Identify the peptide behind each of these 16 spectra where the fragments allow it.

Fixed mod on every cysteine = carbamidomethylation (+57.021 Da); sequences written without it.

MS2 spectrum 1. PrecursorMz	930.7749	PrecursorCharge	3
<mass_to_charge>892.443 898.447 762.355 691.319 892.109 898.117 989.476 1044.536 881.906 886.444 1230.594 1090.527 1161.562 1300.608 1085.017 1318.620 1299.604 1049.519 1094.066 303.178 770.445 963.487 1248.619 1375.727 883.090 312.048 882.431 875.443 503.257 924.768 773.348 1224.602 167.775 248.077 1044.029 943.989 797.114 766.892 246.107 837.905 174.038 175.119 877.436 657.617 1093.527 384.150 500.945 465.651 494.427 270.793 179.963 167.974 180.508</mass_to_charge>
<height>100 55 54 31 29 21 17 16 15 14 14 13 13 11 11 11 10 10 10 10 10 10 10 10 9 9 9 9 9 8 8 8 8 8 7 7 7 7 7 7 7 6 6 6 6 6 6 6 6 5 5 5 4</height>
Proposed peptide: SGTSSSVSLRSPTKSS(+79.97)ATNLAGMAEGAR (confidence 0.50) / SGTSSSVSLRSPTKS(+79.97)SATNLAGMAEGAR (confidence 0.20) / SGTSSSVSLRS(+79.97)PTKSSATNLAGMAEGAR (confidence 0.20) / SGTSSSVSLRSPT(+79.97)KSSATNLAGMAEGAR (confidence 0.05)
The doubt is over which residue is modified.
Neutral mass: 2789.303 Da
Peaks accounted for, assuming the first: 898.447 is prec-H3PO4+++ M+1 | 762.355 is y8 | 691.319 is y7 | 898.117 is prec-H3PO4+++ | 989.476 is y10 | 1044.536 is y21-H3PO4++ M+1 | 1230.594 is b13-NH3 | 1090.527 is y11 | 1161.562 is y12 | 1299.604 is b27-H2O++ | 1049.519 is b11 | 303.178 is y3 | 1375.727 is b14 | 875.443 is y9 | 503.257 is y5 | 924.768 is prec-H2O+++ | 1044.029 is y21-H3PO4++ | 943.989 is y19-H3PO4++ | 246.107 is b3 | 175.119 is y1

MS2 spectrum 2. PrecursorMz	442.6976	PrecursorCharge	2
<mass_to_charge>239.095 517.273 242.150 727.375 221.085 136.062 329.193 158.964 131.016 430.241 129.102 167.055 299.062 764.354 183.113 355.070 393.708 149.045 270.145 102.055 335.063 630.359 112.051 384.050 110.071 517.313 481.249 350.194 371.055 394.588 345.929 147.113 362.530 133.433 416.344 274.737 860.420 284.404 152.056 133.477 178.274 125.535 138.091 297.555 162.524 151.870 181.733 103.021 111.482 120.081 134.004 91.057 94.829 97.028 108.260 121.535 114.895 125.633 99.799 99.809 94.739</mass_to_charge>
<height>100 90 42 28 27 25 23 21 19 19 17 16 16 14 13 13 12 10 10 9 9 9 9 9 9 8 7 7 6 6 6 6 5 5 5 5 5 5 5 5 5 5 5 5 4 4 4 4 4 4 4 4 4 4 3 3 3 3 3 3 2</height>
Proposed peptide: SS(+79.97)ISTPGR (confidence 0.55) / S(+79.97)SISTPGR (confidence 0.45)
The doubt is over which residue is modified.
Neutral mass: 883.381 Da
Peaks accounted for, assuming the first: 517.273 is y5 | 329.193 is y3 | 430.241 is y4 | 393.708 is prec-H3PO4++ | 270.145 is b3-H3PO4 | 630.359 is y6 | 350.194 is y7-H3PO4++

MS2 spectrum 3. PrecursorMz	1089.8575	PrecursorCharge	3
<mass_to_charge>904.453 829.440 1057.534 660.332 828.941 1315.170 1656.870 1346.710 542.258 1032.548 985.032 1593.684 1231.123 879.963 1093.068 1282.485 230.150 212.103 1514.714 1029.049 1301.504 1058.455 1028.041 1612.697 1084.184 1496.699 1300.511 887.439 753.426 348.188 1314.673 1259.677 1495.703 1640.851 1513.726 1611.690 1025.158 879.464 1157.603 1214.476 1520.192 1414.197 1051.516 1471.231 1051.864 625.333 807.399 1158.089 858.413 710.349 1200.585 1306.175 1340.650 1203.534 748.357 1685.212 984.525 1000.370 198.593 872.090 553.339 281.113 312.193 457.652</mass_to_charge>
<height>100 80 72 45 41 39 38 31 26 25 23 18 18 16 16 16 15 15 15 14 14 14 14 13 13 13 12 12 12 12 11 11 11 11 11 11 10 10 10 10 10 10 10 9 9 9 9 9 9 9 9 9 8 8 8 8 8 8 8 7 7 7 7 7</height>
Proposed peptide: TKNES(+79.97)PAFEESPLTPNVSNLKPFPSQSNK (confidence 0.95)
Calculated monoisotopic mass: 3266.5497 Da | Share of listed intensity explained: 59% | Neutral mass: 3266.551 Da
Peaks accounted for: 904.453 is y8 | 829.440 is y15++ M+1 | 660.332 is y6 | 828.941 is y15++ | 1656.870 is y15 | 1346.710 is y12 | 542.258 is b5-H3PO4 | 1032.548 is y9 | 1593.684 is b14-H2O | 879.963 is y16++ M+1 | 230.150 is b2 | 212.103 is internal-PN | 1514.714 is b14-H3PO4 M+1 | 1301.504 is b11 M+1 | 1028.041 is y19++ | 1612.697 is b14 M+1 | 1084.184 is prec-NH3+++ | 1300.511 is b11 | 348.188 is y3 | 1314.673 is y24++ | 1259.677 is y11 | 1495.703 is b27-NH3++ | 1513.726 is b14-H3PO4 | 1611.690 is b14 | 879.464 is y16++ | 625.333 is internal-PNVSNL | 807.399 is y7 | 710.349 is b7-H3PO4 | 984.525 is y18++ | 312.193 is internal-PLT

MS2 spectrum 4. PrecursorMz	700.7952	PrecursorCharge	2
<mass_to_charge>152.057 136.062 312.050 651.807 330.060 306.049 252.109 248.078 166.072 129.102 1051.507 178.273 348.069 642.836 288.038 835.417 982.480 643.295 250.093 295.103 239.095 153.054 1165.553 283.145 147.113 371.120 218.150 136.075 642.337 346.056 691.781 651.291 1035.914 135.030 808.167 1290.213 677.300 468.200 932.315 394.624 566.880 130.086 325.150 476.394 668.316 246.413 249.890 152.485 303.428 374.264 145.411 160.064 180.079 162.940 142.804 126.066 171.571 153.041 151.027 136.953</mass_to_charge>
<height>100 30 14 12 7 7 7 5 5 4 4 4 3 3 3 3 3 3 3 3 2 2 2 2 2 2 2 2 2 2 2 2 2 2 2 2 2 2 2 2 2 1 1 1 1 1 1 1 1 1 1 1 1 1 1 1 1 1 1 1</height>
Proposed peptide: not identified
Neutral mass: 1399.576 Da

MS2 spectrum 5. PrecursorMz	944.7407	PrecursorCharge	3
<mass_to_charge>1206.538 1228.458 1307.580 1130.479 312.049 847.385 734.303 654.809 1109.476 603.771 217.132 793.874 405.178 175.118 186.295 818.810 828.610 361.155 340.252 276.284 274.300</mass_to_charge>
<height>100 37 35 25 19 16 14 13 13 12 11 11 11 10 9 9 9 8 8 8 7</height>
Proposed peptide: none found
Neutral mass: 2831.200 Da

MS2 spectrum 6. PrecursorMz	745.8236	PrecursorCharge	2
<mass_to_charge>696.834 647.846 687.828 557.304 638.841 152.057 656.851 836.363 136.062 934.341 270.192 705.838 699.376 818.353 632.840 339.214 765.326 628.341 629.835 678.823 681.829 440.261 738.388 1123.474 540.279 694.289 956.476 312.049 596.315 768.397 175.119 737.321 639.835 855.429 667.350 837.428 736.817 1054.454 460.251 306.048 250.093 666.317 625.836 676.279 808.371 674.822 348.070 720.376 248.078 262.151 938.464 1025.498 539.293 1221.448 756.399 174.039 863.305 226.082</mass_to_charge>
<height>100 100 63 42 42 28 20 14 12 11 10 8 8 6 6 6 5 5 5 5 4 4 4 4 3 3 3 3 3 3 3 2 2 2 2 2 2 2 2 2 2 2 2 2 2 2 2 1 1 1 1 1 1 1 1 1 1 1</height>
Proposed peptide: RLS(+79.97)TSS(+79.97)AAPPTSR (confidence 0.75) / RLS(+79.97)TS(+79.97)SAAPPTSR (confidence 0.20)
The doubt is over which residue is modified.
Neutral mass: 1489.633 Da
Peaks accounted for, assuming the first: 696.834 is prec-H3PO4++ | 557.304 is y5 | 836.363 is b8-H3PO4 | 934.341 is b8 | 270.192 is b2 | 699.376 is y7 | 339.214 is b3-H3PO4 | 765.326 is b7-H3PO4 | 628.341 is y6 | 440.261 is b4-H3PO4 | 1123.474 is y11-H3PO4 | 540.279 is y5-NH3 | 694.289 is b6-H3PO4 | 956.476 is y10-H3PO4 | 768.397 is y8-H3PO4 | 175.119 is y1 | 737.321 is prec-H2O++ M+1 | 855.429 is y9-H3PO4 | 736.817 is prec-H2O++ | 1054.454 is y10 | 460.251 is y4 | 262.151 is y2 | 539.293 is y5-H2O | 1221.448 is y11 | 863.305 is b7

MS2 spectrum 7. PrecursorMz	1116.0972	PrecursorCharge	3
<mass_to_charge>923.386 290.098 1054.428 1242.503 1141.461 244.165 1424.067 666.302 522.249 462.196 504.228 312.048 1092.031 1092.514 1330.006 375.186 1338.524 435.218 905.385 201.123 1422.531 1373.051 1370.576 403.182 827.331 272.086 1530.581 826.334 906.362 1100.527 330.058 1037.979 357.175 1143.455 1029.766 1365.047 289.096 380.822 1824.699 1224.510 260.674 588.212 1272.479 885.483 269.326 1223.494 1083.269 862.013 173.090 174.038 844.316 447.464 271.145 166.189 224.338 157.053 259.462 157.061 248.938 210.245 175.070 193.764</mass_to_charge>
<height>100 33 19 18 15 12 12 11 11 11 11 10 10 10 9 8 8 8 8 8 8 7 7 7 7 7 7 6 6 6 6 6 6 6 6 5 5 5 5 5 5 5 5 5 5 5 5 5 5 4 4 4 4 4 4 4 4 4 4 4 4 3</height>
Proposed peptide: SSDITANDS(+79.97)SDEKWAECQTSMPCGSSSNSK (confidence 0.50) / SSDITANDSS(+79.97)DEKWAECQTSMPCGSSSNSK (confidence 0.45)
The doubt is over which residue is modified.
Neutral mass: 3345.270 Da
Peaks accounted for, assuming the first: 923.386 is y9 | 290.098 is b3 | 1054.428 is y10 | 1242.503 is y12 | 1141.461 is y11 | 666.302 is y7 | 522.249 is y5 | 462.196 is y9++ | 504.228 is b5 | 375.186 is a4 | 435.218 is y4 | 1373.051 is y25-H3PO4++ | 1370.576 is y13 | 403.182 is b4 | 827.331 is y8 M+1 | 272.086 is b3-H2O | 1530.581 is y14 | 826.334 is y8 | 906.362 is y9-NH3 | 289.096 is internal-CQ | 173.090 is internal-TA | 844.316 is b15++ | 157.061 is b2-H2O | 175.070 is b2

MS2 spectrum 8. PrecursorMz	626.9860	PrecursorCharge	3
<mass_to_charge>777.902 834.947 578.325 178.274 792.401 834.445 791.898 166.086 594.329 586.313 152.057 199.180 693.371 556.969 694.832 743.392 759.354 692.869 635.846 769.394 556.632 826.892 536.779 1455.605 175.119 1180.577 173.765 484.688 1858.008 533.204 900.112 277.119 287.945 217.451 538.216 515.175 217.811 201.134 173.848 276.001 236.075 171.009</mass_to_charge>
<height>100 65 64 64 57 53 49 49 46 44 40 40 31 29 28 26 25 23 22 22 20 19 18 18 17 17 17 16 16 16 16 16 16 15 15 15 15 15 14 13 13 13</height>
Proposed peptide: ILS(+79.97)TNVVNESNRPSIR (confidence 0.95)
Calculated monoisotopic mass: 1877.9360 Da | Share of listed intensity explained: 41% | Neutral mass: 1877.936 Da
Peaks accounted for: 777.902 is y14-H3PO4++ | 834.947 is y15-H3PO4++ M+1 | 834.445 is y15-H3PO4++ | 594.329 is prec-H3PO4+++ | 586.313 is y10++ | 199.180 is a2 | 693.371 is y12++ M+1 | 743.392 is y13++ | 692.869 is y12++ | 635.846 is y11++ | 826.892 is y14++ | 536.779 is y9++ | 175.119 is y1

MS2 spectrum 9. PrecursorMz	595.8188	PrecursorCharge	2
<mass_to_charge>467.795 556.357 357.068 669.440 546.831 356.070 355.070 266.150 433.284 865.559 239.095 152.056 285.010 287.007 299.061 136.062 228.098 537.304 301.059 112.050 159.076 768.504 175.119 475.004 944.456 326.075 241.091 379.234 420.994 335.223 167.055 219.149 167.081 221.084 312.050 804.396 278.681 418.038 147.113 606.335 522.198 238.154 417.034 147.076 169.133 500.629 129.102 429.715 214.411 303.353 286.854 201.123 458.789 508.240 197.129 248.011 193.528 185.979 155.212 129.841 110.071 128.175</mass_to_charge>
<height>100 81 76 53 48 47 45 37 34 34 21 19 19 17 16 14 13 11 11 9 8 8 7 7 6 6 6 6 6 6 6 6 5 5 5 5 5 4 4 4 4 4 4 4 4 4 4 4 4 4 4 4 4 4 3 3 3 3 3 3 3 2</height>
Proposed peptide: SAS(+79.97)PVLPGVKR (confidence 0.98)
Calculated monoisotopic mass: 1189.6220 Da | Share of listed intensity explained: 47% | Neutral mass: 1189.623 Da
Peaks accounted for: 467.795 is y9-H3PO4++ | 556.357 is y5 | 669.440 is y6 | 546.831 is prec-H3PO4++ | 433.284 is y8++ | 865.559 is y8 | 228.098 is b3-H3PO4 | 537.304 is b6-H3PO4 | 159.076 is b2 | 768.504 is y7 | 175.119 is y1 | 326.075 is b3 | 335.223 is y6++ | 278.681 is y5++ | 522.198 is b5 | 169.133 is internal-PV-CO | 197.129 is internal-PV

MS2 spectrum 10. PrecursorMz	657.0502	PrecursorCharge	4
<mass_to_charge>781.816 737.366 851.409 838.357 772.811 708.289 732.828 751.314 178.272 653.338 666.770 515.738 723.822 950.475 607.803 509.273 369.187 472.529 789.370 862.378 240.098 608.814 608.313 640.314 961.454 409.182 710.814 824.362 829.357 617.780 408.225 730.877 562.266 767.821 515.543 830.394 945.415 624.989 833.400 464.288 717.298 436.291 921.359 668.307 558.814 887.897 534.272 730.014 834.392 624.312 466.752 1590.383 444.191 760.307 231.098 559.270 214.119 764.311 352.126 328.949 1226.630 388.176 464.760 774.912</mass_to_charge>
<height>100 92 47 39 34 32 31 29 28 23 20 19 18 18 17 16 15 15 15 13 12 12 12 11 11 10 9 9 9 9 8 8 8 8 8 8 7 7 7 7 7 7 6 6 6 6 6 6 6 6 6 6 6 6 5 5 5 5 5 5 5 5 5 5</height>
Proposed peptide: not identified
Neutral mass: 2624.172 Da

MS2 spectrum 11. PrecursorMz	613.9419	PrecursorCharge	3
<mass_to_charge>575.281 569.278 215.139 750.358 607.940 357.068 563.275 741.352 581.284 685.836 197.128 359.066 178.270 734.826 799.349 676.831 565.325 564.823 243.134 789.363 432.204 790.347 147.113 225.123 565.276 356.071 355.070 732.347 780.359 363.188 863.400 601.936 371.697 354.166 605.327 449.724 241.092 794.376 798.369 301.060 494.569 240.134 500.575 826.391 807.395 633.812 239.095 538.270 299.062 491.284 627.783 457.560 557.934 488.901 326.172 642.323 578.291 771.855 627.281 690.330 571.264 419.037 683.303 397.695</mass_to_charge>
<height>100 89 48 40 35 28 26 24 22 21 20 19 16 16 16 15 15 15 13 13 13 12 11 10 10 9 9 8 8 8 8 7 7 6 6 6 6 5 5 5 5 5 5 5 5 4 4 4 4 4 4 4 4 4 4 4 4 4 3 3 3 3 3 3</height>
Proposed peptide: ELESQKES(+79.97)SHNKSEK (confidence 0.55) / ELESQKESS(+79.97)HNKSEK (confidence 0.40)
The doubt is over which residue is modified.
Neutral mass: 1838.804 Da
Peaks accounted for, assuming the first: 215.139 is a2 | 750.358 is y13-H3PO4++ | 607.940 is prec-H2O+++ | 581.284 is prec-H3PO4+++ | 685.836 is y12-H3PO4++ | 734.826 is y12++ | 799.349 is y13++ | 243.134 is b2 | 790.347 is y13-H2O++ | 147.113 is y1 | 225.123 is b2-H2O | 363.188 is y3 | 371.697 is y6++ | 354.166 is b3-H2O | 605.327 is y5 | 449.724 is y8-H3PO4++ | 798.369 is b14-H3PO4++ | 826.391 is b7-H2O | 491.284 is y4 | 627.783 is y10++ M+1 | 642.323 is y11-H3PO4++ | 578.291 is y10-H3PO4++ | 627.281 is y10++ | 690.330 is b12-H3PO4++

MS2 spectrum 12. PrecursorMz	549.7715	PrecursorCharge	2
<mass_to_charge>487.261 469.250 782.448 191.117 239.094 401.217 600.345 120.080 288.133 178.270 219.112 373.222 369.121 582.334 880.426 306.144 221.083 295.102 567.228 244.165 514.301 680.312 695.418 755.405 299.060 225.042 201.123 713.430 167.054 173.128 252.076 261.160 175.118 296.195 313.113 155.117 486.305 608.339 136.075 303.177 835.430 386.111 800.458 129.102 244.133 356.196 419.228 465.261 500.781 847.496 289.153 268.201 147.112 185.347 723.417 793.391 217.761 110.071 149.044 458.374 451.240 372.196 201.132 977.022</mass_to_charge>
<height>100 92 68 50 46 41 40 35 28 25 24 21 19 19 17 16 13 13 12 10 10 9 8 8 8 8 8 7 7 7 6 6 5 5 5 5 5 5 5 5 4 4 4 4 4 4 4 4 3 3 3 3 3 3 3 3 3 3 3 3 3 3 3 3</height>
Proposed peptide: AFS(+79.97)IIPSQR (confidence 0.60) / AFSIIPS(+79.97)QR (confidence 0.40)
The doubt is over which residue is modified.
Neutral mass: 1097.528 Da
Peaks accounted for, assuming the first: 487.261 is y4 | 469.250 is y4-H2O | 782.448 is y7-H3PO4 | 191.117 is a2 | 401.217 is b4-H3PO4 | 600.345 is y5 | 120.080 is F immonium | 288.133 is b3-H3PO4 | 219.112 is b2 | 582.334 is y5-H2O | 880.426 is y7 | 514.301 is b5-H3PO4 | 695.418 is y6-H2O | 713.430 is y6 | 175.118 is y1 | 303.177 is y2 | 386.111 is b3 | 244.133 is y4++ | 465.261 is y8-H3PO4++ | 500.781 is prec-H3PO4++ | 372.196 is y3-H2O

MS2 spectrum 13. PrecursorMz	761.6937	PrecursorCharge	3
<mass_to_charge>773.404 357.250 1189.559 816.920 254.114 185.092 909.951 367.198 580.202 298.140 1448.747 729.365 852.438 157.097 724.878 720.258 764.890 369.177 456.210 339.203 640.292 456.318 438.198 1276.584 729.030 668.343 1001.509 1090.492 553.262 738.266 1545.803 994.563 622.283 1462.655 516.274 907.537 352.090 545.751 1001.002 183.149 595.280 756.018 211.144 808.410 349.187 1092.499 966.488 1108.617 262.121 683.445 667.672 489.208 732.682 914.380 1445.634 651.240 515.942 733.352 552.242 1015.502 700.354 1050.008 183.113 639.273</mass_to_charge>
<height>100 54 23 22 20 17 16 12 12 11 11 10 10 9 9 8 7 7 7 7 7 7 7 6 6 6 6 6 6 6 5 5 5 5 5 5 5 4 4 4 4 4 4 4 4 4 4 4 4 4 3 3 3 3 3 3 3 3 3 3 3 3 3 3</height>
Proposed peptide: SPS(+79.97)IDASPPENNSSHNIVPIK (confidence 0.95)
Calculated monoisotopic mass: 2282.0580 Da | Share of listed intensity explained: 76% | Neutral mass: 2282.059 Da
Peaks accounted for: 773.404 is y14++ | 357.250 is y3 | 816.920 is y15++ | 254.114 is b3-H3PO4 | 185.092 is b2 | 909.951 is y17++ | 367.198 is b4-H3PO4 | 580.202 is b5 | 1448.747 is y13 | 729.365 is prec-H3PO4+++ M+1 | 852.438 is y16++ | 157.097 is a2 | 724.878 is y13++ | 720.258 is b7-H2O | 764.890 is y14-NH3++ | 640.292 is b7-H3PO4 | 456.318 is y4 | 438.198 is internal-PPEN | 729.030 is prec-H3PO4+++ | 1001.509 is y19-H3PO4++ M+1 | 553.262 is b6-H3PO4 | 738.266 is b7 | 1545.803 is y14 | 994.563 is y9 | 907.537 is y8 | 352.090 is b3 | 1001.002 is y19-H3PO4++ | 183.149 is internal-PI-CO | 756.018 is prec-NH3+++ | 211.144 is internal-PI | 808.410 is y15-NH3++ | 966.488 is y18++ | 1108.617 is y10 | 683.445 is y6 | 732.682 is y20+++ | 914.380 is b17++ | 651.240 is b6 | 552.242 is internal-PPENN | 639.273 is internal-PPENNS

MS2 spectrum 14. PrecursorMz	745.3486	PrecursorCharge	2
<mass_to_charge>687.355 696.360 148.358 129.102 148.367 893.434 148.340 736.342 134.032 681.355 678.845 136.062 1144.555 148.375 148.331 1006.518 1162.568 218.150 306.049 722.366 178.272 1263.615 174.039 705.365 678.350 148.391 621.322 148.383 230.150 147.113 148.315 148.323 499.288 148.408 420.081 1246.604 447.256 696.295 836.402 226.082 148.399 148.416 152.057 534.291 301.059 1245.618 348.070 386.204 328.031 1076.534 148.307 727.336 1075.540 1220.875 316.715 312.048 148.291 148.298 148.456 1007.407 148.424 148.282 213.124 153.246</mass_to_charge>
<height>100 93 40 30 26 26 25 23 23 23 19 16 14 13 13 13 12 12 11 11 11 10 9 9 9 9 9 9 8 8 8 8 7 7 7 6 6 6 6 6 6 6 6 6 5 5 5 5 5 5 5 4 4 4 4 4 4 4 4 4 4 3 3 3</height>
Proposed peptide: KTSS(+79.97)LGNTSSTQAK (confidence 0.90) / KTS(+79.97)SLGNTSSTQAK (confidence 0.10)
The doubt is over which residue is modified.
Calculated monoisotopic mass: 1488.6821 Da | Share of listed intensity explained: 38% | Neutral mass: 1488.683 Da
Peaks accounted for, assuming the first: 696.360 is prec-H3PO4++ | 129.102 is y1-H2O | 893.434 is y9 | 736.342 is prec-H2O++ | 1006.518 is y10 | 1162.568 is y12-H3PO4 | 218.150 is y2 | 722.366 is y7 | 1263.615 is y13-H3PO4 | 621.322 is y6 | 230.150 is b2 | 147.113 is y1 | 499.288 is b5-H3PO4 | 1246.604 is b13-H3PO4 M+1 | 447.256 is y4 | 534.291 is y5 | 1245.618 is b13-H3PO4 | 386.204 is b4-H3PO4 | 1076.534 is y11-H3PO4 M+1 | 1075.540 is y11-H3PO4 | 213.124 is b2-NH3

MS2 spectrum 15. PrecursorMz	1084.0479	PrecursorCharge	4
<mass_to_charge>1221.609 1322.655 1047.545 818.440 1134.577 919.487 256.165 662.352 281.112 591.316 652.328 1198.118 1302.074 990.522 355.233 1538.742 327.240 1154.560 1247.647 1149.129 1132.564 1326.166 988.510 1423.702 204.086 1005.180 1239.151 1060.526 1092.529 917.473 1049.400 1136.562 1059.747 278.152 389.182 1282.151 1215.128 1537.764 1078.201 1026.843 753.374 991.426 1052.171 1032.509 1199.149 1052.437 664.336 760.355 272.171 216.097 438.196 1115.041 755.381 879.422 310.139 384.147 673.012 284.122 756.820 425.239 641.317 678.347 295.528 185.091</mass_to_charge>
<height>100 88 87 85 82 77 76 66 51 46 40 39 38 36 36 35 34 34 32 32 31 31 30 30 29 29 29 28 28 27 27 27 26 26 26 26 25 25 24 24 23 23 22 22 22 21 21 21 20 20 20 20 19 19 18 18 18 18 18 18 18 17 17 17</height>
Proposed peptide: no peptide assigned
Neutral mass: 4332.162 Da

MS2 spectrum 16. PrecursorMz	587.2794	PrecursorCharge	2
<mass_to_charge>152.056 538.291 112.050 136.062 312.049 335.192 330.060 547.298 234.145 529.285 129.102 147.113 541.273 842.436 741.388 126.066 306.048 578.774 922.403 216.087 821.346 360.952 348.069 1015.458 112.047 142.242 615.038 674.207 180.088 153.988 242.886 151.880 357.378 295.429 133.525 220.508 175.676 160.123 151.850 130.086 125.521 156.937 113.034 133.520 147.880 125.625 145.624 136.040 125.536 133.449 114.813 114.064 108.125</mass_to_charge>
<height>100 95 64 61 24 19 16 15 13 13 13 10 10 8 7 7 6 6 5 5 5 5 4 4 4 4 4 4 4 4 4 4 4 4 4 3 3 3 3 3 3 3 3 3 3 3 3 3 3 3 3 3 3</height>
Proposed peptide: unknown
Neutral mass: 1172.544 Da

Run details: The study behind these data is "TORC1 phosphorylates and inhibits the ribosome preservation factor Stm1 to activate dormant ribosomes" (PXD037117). The study covers Saccharomyces cerevisiae and Homo sapiens. The instrument used was Orbitrap Fusion Lumos.